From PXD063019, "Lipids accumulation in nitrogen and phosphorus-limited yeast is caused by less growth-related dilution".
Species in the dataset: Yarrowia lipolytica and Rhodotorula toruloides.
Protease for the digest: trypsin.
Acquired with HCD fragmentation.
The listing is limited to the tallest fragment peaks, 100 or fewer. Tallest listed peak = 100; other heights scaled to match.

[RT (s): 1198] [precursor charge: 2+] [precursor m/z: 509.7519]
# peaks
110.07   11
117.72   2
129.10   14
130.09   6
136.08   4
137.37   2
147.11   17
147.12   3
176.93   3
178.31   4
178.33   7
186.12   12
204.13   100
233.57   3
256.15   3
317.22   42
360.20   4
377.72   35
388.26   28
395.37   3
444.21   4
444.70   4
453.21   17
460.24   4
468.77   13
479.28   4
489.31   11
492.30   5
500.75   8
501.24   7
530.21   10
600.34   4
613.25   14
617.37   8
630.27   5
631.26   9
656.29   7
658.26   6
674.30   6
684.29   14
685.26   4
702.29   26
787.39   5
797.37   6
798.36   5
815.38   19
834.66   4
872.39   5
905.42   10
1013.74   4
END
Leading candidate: LC(+47.98)HQTALGK [strong, 90%]
PTMs: trioxidation on C2 | Monoisotopic mass: 1017.4913 Da | Precursor mass error: -2.0 ppm | Intensity explained: 83% | Bonds covered: 8 of 8 | Precursor neutral mass: 1017.489 Da | Order taken from the database: none
Peak identities: 147.11 y1+; 204.13 y2+; 317.22 y3+; 388.26 y4+; 489.31 y5+; 617.37 y6+; 377.72 y7++; 905.42 y8+; 453.21 y8++; 530.21 b4+; 631.26 b5+; 702.29 b6+; 815.38 b7+; 872.39 b8+; 129.10 y1-H2O+; 130.09 y1-NH3+; 186.12 y2-H2O+; 600.34 y6-NH3+; 444.21 y8-H2O++; 444.70 y8-NH3++; 613.25 b5-H2O+; 684.29 b6-H2O+; 685.26 b6-NH3+; 797.37 b7-H2O+; 798.36 b7-NH3+; 674.30 a6+; 787.39 a7+; 500.75 prec-H2O++; 501.24 prec-NH3++; 110.07 immonium H